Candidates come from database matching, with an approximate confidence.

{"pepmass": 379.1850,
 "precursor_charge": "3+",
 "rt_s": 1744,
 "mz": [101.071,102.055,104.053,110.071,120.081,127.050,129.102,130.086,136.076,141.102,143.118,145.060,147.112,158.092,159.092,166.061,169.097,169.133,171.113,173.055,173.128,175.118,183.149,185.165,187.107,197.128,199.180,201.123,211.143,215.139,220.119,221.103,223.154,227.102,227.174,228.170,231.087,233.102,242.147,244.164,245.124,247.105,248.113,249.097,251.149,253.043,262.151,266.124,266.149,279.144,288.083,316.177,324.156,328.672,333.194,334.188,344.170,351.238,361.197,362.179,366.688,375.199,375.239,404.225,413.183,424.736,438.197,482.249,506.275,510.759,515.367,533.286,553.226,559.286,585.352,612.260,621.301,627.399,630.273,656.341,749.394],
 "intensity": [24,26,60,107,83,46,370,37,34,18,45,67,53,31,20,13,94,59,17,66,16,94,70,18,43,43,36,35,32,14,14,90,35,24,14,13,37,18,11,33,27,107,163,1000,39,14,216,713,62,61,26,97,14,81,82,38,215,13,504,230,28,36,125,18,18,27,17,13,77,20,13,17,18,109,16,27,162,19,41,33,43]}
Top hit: DGDVKDMLSR
Confidence: near certain, 99%
Modified residues: none | Elemental formula: C45H78N14O18S | Monoisotopic mass: 1134.5339 Da | Intensity explained: 18% | Backbone bonds with an ion: 9 of 9 | Protein match: Kinesin-like protein KIF9 (KIF9, Q9HAQ2) | Position in protein: 538-547 | Species: Homo sapiens | Order not shown by the fragments: none
Fragment annotation: y1 175.12, y2 262.15, y3 375.24, y4 506.28, y5 621.30, y6 749.39, y6^2 375.20, y7^2 424.74, y8^2 482.25, y9^2 510.76, b2 173.06, b3 288.08, b6 630.27, y1-NH3 158.09, y2-NH3 245.12, y6-NH3^2 366.69, b6-H2O 612.26, a2 145.06, Imm-M 104.05

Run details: The sample was obtained from Homo sapiens. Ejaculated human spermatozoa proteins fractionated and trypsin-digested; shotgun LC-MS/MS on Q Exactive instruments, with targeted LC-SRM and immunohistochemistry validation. The sample: material: ejaculated spermatozoa. Proteins were subjected to digestion with trypsin. Fragmentation used: HCD.